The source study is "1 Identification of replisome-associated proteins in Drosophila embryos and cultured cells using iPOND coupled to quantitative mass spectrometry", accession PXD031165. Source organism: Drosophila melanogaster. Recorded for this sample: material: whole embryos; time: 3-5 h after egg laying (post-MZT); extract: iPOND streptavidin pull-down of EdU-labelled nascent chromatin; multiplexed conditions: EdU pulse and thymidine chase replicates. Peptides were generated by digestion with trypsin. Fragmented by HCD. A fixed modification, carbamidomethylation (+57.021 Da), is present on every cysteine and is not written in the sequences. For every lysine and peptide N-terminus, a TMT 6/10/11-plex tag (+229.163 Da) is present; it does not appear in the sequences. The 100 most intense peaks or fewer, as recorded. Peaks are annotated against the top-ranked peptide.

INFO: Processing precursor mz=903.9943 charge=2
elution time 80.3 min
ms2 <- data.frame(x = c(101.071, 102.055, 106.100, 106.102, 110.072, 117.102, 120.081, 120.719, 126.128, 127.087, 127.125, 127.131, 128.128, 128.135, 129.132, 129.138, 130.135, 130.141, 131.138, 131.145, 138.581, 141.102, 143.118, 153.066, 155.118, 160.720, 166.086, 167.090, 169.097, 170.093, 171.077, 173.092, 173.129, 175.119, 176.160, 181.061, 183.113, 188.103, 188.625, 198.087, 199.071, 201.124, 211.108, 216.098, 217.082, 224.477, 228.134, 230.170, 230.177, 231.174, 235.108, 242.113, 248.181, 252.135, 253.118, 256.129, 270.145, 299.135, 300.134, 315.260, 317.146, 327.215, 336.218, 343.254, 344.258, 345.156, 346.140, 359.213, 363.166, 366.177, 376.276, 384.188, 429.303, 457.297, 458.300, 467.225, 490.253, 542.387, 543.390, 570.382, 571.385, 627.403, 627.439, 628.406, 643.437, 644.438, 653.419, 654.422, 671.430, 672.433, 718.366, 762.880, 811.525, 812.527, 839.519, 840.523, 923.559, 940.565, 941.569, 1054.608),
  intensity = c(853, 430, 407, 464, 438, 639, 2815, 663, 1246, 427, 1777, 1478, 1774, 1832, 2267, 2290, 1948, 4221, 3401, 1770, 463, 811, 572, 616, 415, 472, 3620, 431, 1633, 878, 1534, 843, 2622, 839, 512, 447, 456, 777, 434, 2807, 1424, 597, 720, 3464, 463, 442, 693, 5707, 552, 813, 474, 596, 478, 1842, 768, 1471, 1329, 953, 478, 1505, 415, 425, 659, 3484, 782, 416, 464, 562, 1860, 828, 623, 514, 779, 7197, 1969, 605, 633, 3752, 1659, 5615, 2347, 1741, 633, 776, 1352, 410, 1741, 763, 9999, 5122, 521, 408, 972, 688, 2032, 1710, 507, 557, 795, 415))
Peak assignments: y1 +F = 166.086, y2 +S = 253.118, b1 +L = 343.254, b2 +N = 457.297, b3 +I = 570.382, b4 +T = 671.430, b6 +PA = 839.519, b7 +T = 940.565, b8 +N = 1054.608, y2-H2O = 235.108, y3-H2O = 363.166, b4-H2O = 653.419, a1 = 315.260, a2 = 429.303, a3 = 542.387, a4 = 643.437, a6 = 811.525, internal PA-CO = 141.102, internal PA = 169.097, internal AT = 173.092, internal TV-CO = 173.129, internal TV-H2O = 183.113, internal TN-CO = 188.103, internal TN-H2O = 198.087, internal TV = 201.124, internal TN = 216.098, internal NI = 228.134, internal TPA-H2O = 252.135, internal TPA = 270.145, internal TNT-H2O = 299.135, internal TNT = 317.146, internal PATN = 384.188, Q immonium = 101.071, F immonium = 120.081, whole tag = 230.170, reporter ion = 126.128, reporter ion = 127.125, reporter ion = 127.131, reporter ion = 128.128, reporter ion = 128.135, reporter ion = 129.132, reporter ion = 129.138, reporter ion = 130.135, reporter ion = 130.141, reporter ion = 131.138, reporter ion = 131.145, y1 iso1 = 167.090, whole tag iso1 = 231.174, b1 iso1 = 344.258, b2 iso1 = 458.300, a3 iso1 = 543.390, b3 iso1 = 571.385, a4 iso1 = 644.438, b4-H2O iso1 = 654.422, b4 iso1 = 672.433, a6 iso1 = 812.527, b6 iso1 = 840.523
Top candidate: LNITPATNTATVQSF
Match probability: 99%
PTMs: only the fixed ones
Theoretical neutral mass: 1805.9726 Da
Intensity explained: 81%
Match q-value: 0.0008
Protein match: Lamin Dm0 (Lam, P08928)
Protein positions: 410-424
Species: Drosophila melanogaster
Residues whose order the peaks leave open: P5-A6, T9-Q13